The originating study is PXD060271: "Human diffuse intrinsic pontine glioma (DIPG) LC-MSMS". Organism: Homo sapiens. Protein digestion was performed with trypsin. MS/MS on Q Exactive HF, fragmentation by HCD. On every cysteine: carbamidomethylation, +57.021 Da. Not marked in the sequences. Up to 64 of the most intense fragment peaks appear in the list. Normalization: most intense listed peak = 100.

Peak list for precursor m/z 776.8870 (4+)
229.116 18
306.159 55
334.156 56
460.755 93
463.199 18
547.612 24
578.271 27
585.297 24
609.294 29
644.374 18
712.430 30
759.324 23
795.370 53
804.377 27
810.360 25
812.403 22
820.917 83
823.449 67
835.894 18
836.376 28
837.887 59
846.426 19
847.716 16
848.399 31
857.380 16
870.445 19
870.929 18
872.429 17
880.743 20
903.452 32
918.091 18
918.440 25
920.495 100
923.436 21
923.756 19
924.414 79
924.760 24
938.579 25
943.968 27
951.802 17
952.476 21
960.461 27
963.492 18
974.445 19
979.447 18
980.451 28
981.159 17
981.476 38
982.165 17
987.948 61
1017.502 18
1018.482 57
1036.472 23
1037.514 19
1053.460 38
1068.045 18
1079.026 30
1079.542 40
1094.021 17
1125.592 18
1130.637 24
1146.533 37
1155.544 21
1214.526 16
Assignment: YAQDEHLITFFVPVFEPLPPQYFIR, carrying a calcium ion in place of two protons (+37.947 Da) at an undetermined site (confidence 40%)
Neutral mass: 3103.519 Da
Fragment assignments: 920.50 y7, 460.76 y7²⁺, 820.92 y13²⁺, 823.45 y6, 987.95 b16²⁺, 943.97 y15²⁺, 1130.64 y9, 1036.47 b17²⁺, 812.40 y13-NH3²⁺, 870.45 y14²⁺, 1068.05 y17²⁺, 979.45 b16-NH3²⁺, 1017.50 y16²⁺, 981.16 y24³⁺, 857.38 b7